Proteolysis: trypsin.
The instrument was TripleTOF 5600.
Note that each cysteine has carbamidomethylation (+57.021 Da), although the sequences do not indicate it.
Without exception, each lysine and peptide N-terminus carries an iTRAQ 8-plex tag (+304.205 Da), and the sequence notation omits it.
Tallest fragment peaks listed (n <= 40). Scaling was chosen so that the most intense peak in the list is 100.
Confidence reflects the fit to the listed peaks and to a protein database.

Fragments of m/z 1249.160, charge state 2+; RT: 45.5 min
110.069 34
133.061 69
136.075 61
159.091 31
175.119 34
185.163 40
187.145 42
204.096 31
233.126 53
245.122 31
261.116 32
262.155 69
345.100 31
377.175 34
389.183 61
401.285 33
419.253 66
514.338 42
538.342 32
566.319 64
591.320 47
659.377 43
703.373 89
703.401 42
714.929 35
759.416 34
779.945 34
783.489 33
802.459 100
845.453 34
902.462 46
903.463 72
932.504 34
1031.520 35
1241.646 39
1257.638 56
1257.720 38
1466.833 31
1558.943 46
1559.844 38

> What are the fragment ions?
175.119 = y1 | 401.285 = y3 | 659.377 = y5 | 845.453 = y7 | 902.462 = y8 | 1031.520 = y9 | 419.253 = b1 | 566.319 = b2 | 703.373 = b3 | 802.459 = b4 | 1466.833 = b9 | 932.504 = b5-NH3 | 538.342 = a2 | 110.069 = immonium H | 136.075 = immonium Y

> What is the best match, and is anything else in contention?
NFHVFYQLLEGGEEELLR
Reliability: 0.99

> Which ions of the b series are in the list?
b1, b2, b3, b4 and b9.

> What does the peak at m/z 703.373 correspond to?
Peak m/z 703.373 -> b3: the first 3 residues (NFH), charge 1+.

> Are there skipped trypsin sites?
It has none.